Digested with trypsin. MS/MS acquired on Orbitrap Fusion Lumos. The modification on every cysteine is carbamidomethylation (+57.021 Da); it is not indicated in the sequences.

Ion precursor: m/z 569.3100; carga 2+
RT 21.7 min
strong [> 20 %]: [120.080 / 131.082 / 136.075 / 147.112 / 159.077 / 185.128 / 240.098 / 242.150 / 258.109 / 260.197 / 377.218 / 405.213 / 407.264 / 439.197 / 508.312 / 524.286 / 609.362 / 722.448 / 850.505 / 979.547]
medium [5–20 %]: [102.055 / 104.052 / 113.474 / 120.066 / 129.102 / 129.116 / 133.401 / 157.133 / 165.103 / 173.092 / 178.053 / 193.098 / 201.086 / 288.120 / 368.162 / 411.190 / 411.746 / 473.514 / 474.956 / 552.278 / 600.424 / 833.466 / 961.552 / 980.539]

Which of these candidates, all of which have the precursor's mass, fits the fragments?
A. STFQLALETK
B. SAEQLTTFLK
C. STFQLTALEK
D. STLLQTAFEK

B. For the b and y ions, the match counts are 1 for A, 10 for B, 1 for C and 1 for D.

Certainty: 99%
Fragment ions: 102.055 -> E immonium, 120.080 -> F immonium, 129.102 -> y1-18, 131.082 -> a2, 147.112 -> y1, 159.077 -> b2, 173.092 -> internal AE-28, 201.086 -> internal AE, 240.098 -> internal EQ-18, 242.150 -> internal QL, 258.109 -> internal EQ, 260.197 -> y2, 288.120 -> b3, 407.264 -> y3, 508.312 -> y4, 609.362 -> y5, 722.448 -> y6, 850.505 -> y7, 979.547 -> y8